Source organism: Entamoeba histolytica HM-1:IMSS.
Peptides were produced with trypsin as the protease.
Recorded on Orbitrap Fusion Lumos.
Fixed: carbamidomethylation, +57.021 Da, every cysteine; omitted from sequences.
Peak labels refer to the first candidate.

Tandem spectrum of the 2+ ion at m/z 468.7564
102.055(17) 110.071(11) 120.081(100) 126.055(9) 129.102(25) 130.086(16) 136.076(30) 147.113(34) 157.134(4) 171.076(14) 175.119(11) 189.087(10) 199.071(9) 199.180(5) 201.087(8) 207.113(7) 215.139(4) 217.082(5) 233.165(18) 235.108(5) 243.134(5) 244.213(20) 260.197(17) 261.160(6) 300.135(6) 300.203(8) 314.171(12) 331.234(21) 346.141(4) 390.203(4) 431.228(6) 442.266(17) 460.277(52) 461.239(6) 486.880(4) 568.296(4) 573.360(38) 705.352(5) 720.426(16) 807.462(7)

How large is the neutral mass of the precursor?
935.498 Da, obtained as 2 × (m/z − 1.00728).

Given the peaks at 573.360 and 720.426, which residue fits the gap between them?
A residue mass of 147.068, that of phenylalanine (F), matches the observed gap of 147.066.

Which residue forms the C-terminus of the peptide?
K, that is, lysine.

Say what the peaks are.
147.113 (y1), 260.197 (y2), 331.234 (y3), 460.277 (y4), 573.360 (y5), 720.426 (y6), 807.462 (y7), 217.082 (b2), 129.102 (y1-H2O), 130.086 (y1-NH3), 442.266 (y4-H2O), 199.071 (b2-H2O), 346.141 (b3-H2O), 102.055 (a1), 189.087 (a2), 201.087 (int(EA)), 207.113 (int(SF-CO)), 215.139 (int(IE-CO)), 233.165 (int(FI-CO)), 235.108 (int(SF)), 243.134 (int(IE)), 261.160 (int(FI)), 314.171 (int(IEA)), 390.203 (int(FIE)), 461.239 (int(FIEA)), 120.081 (imm(F))

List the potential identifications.
ESFIEALK, firm, 99%